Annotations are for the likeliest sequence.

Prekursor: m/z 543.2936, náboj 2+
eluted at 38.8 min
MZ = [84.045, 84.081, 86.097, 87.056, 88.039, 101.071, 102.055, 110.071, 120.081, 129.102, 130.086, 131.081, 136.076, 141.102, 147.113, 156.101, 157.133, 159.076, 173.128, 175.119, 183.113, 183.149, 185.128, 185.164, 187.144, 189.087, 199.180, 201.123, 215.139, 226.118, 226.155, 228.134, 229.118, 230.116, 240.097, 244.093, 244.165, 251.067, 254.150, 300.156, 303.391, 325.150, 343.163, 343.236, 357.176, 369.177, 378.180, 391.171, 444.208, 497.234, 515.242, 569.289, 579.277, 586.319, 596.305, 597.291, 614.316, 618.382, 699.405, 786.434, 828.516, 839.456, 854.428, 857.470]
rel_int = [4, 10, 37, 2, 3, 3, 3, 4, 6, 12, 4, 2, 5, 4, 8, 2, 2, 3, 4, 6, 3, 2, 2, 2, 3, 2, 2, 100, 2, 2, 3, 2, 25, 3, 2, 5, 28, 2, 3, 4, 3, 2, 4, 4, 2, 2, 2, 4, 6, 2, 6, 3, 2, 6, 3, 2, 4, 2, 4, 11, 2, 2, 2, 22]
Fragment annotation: 147.113 -> y1, 244.165 -> y2, 343.236 -> y3, 586.319 -> y5, 699.405 -> y6, 786.434 -> y7, 857.470 -> y8, 229.118 -> b2, 300.156 -> b3, 614.316 -> b6, 129.102 -> y1-H2O, 130.086 -> y1-NH3, 226.155 -> y2-H2O, 569.289 -> y5-NH3, 839.456 -> y8-H2O, 369.177 -> b4-H2O, 596.305 -> b6-H2O, 597.291 -> b6-NH3, 88.039 -> a1, 201.123 -> a2, 131.081 -> internal-AS-CO, 157.133 -> internal-IA-CO, 159.076 -> internal-AS, 185.128 -> internal-IA, 228.134 -> internal-LN, 244.093 -> internal-NE, 325.150 -> internal-NEV-H2O, 343.163 -> internal-NEV, 357.176 -> internal-LNE, 444.208 -> internal-SLNE, 84.045 -> imm. E-H2O, 84.081 -> imm. K-NH3, 86.097 -> imm. L/I, 87.056 -> imm. N, 102.055 -> imm. E
Peptide: DIASLNEVPK (prob. 0.99)
Modified residues: none; Calculated monoisotopic mass: 1084.5764 Da; Mass error: -3.5 ppm; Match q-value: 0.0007; Peptide ends: one end was not made by the enzyme; Residues the ladder does not order: D1-I2

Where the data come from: Proteolytic enzyme: trypsin. Which instrument and fragmentation? Orbitrap Fusion and HCD.